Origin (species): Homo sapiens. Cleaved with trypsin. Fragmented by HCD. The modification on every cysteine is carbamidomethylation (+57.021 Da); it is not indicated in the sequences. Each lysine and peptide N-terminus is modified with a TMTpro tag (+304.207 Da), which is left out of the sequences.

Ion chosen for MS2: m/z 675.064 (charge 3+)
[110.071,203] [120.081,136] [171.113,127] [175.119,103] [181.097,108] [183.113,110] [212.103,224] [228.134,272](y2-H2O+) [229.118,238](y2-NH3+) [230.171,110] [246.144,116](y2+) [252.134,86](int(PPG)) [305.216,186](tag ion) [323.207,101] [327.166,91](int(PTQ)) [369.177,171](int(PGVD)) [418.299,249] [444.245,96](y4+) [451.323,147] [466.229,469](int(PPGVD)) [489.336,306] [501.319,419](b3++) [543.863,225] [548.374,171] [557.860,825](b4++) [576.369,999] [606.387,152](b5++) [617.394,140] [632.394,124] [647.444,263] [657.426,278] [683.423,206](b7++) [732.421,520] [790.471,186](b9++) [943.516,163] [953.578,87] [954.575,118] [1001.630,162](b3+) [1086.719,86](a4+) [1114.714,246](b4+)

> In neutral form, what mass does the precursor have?
First m/z − 1.00728, then × 3: 2022.170 Da.

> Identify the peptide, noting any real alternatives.
KYTLPPGVDPTQV 99%

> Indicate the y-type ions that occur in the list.
y2 and y4.

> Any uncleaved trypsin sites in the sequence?
Missed after K1; count 1.

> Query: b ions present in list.
b3, b4, b5, b7 and b9.